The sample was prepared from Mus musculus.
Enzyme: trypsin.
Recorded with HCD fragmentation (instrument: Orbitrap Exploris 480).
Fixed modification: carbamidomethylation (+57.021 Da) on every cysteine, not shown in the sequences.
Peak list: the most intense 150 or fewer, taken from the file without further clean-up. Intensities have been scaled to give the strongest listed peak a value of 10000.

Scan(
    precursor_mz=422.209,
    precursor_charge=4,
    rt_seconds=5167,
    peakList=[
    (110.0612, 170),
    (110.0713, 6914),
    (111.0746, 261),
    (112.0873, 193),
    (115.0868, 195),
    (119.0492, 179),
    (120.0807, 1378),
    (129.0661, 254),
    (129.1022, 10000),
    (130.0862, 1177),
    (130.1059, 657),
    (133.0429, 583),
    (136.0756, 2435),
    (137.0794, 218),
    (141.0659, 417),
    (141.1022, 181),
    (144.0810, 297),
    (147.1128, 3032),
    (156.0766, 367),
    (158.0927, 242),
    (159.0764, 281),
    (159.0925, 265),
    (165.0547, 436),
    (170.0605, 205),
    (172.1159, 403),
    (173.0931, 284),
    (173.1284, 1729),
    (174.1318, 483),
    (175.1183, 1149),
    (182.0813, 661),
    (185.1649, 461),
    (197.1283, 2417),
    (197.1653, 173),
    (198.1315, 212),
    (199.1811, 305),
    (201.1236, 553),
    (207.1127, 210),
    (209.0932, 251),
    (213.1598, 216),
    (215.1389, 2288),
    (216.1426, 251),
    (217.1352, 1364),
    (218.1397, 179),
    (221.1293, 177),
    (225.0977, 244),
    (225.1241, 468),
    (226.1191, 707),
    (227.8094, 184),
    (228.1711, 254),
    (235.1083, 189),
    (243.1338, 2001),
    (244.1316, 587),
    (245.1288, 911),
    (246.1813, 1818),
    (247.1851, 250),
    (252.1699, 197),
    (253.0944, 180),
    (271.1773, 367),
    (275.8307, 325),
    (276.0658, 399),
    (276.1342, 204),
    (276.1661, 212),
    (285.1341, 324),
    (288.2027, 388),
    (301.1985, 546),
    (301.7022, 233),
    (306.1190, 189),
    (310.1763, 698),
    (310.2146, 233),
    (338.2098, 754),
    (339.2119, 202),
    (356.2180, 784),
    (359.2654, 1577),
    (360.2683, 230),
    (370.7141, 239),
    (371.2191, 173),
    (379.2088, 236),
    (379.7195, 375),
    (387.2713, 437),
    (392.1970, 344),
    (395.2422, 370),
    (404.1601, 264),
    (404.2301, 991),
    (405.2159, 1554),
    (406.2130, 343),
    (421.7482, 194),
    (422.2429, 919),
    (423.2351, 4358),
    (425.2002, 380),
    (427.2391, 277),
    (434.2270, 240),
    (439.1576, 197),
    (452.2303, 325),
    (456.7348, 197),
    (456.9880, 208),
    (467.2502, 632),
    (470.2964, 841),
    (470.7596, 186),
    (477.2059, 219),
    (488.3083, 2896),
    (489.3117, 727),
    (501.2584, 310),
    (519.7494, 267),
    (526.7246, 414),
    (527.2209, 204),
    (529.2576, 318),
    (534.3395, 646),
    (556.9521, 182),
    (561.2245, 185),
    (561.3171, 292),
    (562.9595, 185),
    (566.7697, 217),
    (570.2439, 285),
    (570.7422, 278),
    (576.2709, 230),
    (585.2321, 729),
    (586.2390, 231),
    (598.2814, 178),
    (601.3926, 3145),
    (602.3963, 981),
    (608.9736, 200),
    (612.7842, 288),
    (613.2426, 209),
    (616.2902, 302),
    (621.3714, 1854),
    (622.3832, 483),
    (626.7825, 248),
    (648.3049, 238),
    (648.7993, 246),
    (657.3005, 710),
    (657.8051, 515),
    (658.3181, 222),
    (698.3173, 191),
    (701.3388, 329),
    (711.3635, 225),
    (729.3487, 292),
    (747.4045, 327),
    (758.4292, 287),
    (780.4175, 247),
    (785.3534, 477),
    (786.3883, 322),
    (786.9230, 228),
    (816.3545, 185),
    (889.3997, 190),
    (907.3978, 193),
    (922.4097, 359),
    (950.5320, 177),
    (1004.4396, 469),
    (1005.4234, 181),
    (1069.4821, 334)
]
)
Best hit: MIKPFFHSLCDKY
Posterior probability: 0.99
Monoisotopic mass: 1684.8106 Da; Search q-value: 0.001; Source protein: Thioredoxin (Txn, P10639); Location: 37-49; Taxon: Mus musculus; Observed mass: 1684.807 Da; Specificity: one end was not made by the enzyme
Annotation: 110.0713: imm. H; 111.0746: imm. H 13C; 120.0807: imm. F; 133.0429: imm. C(cam); 136.0756: imm. Y; 137.0794: imm. Y 13C; 182.0813: y_1; 217.1352: a_2; 218.1397: a_2 13C; 245.1288: b_2; 310.1763: y_2; 392.1970: int PFF; 404.1601: int CDK; 425.2002: y_3; 526.7246: y_8-NH3(2+); 529.2576: int PFFH; 585.2321: y_4; 586.2390: y_4 13C; 616.2902: int PFFHS; 648.3049: y_10-H2O(2+); 648.7993: y_10-NH3(2+); 657.3005: y_10(2+); 657.8051: y_10(2+) 13C; 698.3173: y_5; 747.4045: b_6-NH3; 785.3534: y_6; 922.4097: y_7; 1069.4821: y_8